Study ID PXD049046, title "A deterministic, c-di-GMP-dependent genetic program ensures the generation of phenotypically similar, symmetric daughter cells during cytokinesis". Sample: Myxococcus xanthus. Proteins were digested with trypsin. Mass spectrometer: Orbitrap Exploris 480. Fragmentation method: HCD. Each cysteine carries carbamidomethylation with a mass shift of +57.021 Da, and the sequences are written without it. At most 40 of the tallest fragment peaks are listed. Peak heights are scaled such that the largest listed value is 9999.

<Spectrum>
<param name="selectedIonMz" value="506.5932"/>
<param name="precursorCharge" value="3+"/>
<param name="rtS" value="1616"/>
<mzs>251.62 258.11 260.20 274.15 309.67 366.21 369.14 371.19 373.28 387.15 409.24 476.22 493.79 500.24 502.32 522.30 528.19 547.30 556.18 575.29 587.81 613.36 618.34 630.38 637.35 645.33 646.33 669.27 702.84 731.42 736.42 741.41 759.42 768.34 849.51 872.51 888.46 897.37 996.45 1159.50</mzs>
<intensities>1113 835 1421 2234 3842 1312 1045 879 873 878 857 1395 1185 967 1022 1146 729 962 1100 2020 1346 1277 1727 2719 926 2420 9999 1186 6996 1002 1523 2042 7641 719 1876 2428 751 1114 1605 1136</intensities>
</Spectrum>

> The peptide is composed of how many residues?
The peptide is 13 residues long.

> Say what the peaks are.
409.24 [y3] | 493.79 [y8^2] | 522.30 [y9^2] | 587.81 [y10^2] | 637.35 [y5] | 645.33 [y11^2] | 669.27 [b6] | 702.84 [y12^2] | 736.42 [y6] | 849.51 [y7]

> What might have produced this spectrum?
IDDMGHLVEVYVK [firm, 99%]
Probably mixed in: GFRDVALEQEILK, 3+, precursor 506.62. Ions: 260.20 [y2] | 373.28 [y3] | 476.22 [b4] | 502.32 [y4] | 575.29 [b5] | 630.38 [y5] | 646.33 [b6] | 759.42 [y6] | 872.51 [y7] | 888.46 [b8]